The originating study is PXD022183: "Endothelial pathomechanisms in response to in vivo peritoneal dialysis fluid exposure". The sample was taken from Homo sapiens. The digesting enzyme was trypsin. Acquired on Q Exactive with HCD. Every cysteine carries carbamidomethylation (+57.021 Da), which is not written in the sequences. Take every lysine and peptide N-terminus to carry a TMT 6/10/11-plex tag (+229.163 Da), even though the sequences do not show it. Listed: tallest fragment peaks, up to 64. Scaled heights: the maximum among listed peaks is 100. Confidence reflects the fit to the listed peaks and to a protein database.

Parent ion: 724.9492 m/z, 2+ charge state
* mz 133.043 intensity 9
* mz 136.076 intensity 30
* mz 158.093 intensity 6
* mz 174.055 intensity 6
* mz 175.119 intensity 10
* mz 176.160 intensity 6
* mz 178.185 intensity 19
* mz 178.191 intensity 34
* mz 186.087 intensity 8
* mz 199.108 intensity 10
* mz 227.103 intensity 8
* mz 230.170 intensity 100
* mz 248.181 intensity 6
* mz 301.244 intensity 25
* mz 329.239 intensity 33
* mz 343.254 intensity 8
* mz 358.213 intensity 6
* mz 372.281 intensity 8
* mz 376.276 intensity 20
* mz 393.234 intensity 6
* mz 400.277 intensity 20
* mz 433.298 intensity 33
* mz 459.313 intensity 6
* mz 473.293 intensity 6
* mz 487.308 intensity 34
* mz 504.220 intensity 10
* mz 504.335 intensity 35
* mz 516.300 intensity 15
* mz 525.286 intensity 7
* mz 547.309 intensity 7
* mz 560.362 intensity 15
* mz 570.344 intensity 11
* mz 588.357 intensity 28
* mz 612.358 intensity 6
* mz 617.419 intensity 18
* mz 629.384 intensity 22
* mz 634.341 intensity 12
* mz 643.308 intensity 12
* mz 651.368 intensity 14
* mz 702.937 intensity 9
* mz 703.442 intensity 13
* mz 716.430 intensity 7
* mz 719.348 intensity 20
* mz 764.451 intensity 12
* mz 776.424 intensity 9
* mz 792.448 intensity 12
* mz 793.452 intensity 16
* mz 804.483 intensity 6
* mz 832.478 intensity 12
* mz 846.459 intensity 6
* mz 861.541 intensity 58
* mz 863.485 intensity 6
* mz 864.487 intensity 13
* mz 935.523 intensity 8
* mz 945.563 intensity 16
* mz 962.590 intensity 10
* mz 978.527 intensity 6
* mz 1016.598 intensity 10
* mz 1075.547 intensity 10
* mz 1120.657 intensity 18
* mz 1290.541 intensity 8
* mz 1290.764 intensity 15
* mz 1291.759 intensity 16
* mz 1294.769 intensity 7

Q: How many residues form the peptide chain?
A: 10 residues.

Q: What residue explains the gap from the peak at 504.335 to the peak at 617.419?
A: The spacing of 113.084 matches leucine or isoleucine (L/I), whose residue mass is 113.084.

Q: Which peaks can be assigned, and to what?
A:
  230.170 cleaved tag
  861.541 y6
  504.335 y3
  487.308 b3
  433.298 y2
  329.239 b1
  588.357 b4
  301.244 a1
  376.276 y1
  400.277 b2
  1120.657 y9
  617.419 y4
  945.563 b7
  560.362 a4
  832.478 b6
  570.344 b4-H2O
  199.108 int TP
  962.590 y7
  1016.598 b8
  372.281 a2
  716.430 prec-NH3 2+
  459.313 a3
  358.213 int PFL
  804.483 a6

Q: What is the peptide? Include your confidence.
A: VASTPFLAGK (99%)

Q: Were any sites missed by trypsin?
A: None were missed.

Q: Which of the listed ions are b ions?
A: b1, b2, b3, b4, b6, b7 and b8.